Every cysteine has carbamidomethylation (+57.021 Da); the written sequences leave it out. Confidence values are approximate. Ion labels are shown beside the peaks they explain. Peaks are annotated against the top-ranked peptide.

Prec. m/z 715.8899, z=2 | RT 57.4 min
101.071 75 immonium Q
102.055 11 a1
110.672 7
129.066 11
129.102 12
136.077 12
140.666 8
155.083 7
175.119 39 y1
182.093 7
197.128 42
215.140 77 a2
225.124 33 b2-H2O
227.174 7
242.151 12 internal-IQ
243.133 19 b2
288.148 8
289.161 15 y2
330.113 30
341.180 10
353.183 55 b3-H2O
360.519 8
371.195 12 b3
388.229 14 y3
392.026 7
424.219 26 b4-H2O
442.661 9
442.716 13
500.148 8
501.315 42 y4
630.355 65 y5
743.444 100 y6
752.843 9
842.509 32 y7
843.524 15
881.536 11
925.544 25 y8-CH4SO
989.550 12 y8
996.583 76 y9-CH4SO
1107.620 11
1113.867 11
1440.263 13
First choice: EIQAM[+15.9949]VLEIVNR
Posterior probability: 0.99
Mods: oxidation on M5 | Formula: C61H107N17O20S | Precursor error: +3.7 ppm | Explained intensity: 73% | Measured neutral mass: 1429.765 Da

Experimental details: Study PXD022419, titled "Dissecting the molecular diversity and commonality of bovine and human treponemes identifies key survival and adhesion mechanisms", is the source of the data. Proteolysis was carried out with trypsin. The measurements were made on Q Exactive.